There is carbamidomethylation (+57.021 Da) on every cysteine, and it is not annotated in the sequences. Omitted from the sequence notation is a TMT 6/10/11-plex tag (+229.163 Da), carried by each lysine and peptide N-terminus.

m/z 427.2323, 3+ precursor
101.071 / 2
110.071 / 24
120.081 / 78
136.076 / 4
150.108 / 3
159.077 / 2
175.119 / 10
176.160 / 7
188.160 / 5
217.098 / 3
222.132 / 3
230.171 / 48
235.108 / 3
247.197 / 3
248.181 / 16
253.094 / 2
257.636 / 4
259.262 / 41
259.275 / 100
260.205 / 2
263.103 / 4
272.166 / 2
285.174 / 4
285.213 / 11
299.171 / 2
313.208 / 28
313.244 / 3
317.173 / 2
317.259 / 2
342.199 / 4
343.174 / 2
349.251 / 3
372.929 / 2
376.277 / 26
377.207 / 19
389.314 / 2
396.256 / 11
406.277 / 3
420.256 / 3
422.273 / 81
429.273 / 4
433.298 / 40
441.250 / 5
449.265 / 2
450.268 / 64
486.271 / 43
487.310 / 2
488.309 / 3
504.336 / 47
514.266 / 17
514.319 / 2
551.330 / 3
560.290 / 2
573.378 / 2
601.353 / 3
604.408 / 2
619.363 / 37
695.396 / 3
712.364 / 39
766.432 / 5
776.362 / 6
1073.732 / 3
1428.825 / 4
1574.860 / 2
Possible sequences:
1. M[+15.9949]HFDAGK, probability 99%
Modifications: oxidation on M1; Calculated mass: 1278.6796 Da; Explained intensity: 55%; Cleavages seen: 6 of 6; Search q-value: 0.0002; Order taken from the database: none
Ion assignments: 376.277 (y1) | 433.298 (y2) | 504.336 (y3) | 619.363 (y4) | 766.432 (y5) | 377.207 (b1) | 514.266 (b2) | 257.636 (b2²⁺) | 776.362 (b4) | 487.310 (y3-NH3) | 601.353 (y4-H2O) | 450.268 (b2-CH4SO) | 712.364 (b4-CH4SO) | 486.271 (a2) | 110.071 (imm(H)) | 120.081 (imm(F)) | 230.171 (whole tag)

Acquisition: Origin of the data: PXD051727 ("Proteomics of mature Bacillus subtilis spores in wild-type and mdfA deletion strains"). Biological source: Bacillus subtilis PY79. Sample details: strain: PY79; material: mature spores; extract: high pH reversed-phase peptide fraction; fraction: 4. Proteins were digested with trypsin. The instrument used was Orbitrap Fusion.